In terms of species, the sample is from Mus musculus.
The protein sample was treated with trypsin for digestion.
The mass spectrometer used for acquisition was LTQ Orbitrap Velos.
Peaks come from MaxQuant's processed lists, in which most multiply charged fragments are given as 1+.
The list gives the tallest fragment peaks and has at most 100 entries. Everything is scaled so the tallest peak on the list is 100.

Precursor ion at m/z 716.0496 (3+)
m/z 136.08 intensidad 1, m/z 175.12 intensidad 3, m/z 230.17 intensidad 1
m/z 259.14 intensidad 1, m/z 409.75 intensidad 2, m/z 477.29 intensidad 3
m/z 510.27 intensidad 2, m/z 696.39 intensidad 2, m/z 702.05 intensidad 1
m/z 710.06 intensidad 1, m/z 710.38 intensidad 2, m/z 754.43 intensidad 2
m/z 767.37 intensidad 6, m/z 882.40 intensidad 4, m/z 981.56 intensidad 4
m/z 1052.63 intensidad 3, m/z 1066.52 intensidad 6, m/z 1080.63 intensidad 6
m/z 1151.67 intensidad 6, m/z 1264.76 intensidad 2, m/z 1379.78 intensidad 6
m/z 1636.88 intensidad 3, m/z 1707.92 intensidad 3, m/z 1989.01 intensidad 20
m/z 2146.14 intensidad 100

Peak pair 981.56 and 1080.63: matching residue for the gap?
It works out to 99.07, which fits valine (V) (residue mass 99.07).

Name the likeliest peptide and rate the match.
[TMT6plex]-K[TMT6plex]GC[Propionamide]YVALDQEAYTR, 99%

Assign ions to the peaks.
imm(Y): 136.08
y1: 175.12
tag ion: 230.17
y2-NH3: 259.14
b3++: 409.75
y4: 510.27
p-NH3+++: 710.38
b9++: 754.43
y6: 767.37
y7: 882.40
b4: 981.56
a5: 1052.63
y9: 1066.52
b5: 1080.63
b6: 1151.67
b7: 1264.76
b8: 1379.78
b10: 1636.88
b11: 1707.92
p: 2146.14

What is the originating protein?
Long-chain fatty acid transport protein 4 (Slc27a4, Q91VE0), residues 622 to 635.

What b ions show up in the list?
b3, b4, b5, b6, b7, b8, b9, b10 and b11.

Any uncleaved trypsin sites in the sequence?
Uncut after K1; total 1.

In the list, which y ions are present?
y1, y4, y6, y7 and y9.